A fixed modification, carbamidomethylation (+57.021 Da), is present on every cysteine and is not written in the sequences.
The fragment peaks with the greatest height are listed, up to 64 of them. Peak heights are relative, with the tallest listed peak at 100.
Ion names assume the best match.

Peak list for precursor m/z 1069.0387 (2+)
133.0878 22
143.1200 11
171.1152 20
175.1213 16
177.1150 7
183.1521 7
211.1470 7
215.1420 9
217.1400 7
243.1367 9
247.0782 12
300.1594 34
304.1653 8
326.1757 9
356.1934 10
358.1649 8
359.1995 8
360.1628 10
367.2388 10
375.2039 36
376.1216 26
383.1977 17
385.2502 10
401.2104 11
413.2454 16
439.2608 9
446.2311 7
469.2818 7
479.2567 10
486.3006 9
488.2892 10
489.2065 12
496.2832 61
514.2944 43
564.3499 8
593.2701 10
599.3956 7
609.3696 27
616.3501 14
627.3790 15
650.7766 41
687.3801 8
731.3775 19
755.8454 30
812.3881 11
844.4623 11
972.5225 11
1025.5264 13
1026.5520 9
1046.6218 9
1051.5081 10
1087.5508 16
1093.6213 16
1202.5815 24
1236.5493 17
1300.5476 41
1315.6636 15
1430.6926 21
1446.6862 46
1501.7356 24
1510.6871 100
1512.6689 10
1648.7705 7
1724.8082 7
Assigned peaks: y1 at 175.1213; y11 at 1300.5476; y11²⁺ at 650.7766; y13 at 1510.6871; y13²⁺ at 755.8454; y14²⁺ at 812.3881; y15 at 1724.8082; b2 at 171.1152; b3 at 300.1594; b4 at 413.2454; b5 at 514.2944; b6 at 627.3790; y11-CH4SO at 1236.5493; y13-CH4SO at 1446.6862; b5-H2O at 496.2832; b6-H2O at 609.3696; a2 at 143.1200; a4 at 385.2502; a5 at 486.3006; int(LP-CO) at 183.1521; int(LP) at 211.1470; int(IT) at 215.1420; int(IE) at 243.1367
Call: GIEITLPLPQM[Oxidation]GYDEAMSR
How sure: probable, 85%
Next best: another sequence or form, outside chance, 15%
Mods: oxidation on M11
Chemical formula: C92H149N23O31S2
Share of listed intensity explained: 53%
Bonds covered: 7 of 18
Order taken from the database: G1-I2, P7-L8, P9-S18
Likely interfering peptide: MDELM[Oxidation]ADLDDQLDQIAER (2+, m/z 1068.99): b2 at 247.0782; y2 at 304.1653; y3 at 375.2039; b3 at 376.1216; y4 at 488.2892; b4 at 489.2065; y5 at 616.3501; y6 at 731.3775; y7 at 844.4623; y8 at 972.5225; y9 at 1087.5508; y10 at 1202.5815; y11 at 1315.6636; y12 at 1430.6926; y13 at 1501.7356; y14 at 1648.7705

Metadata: Recorded for this sample: material: bacterial cells; medium: meat simulation medium; time: exponential growth phase. The protein sample was treated with trypsin for digestion. Note that the data were acquired on Q Exactive HF-X with HCD fragmentation.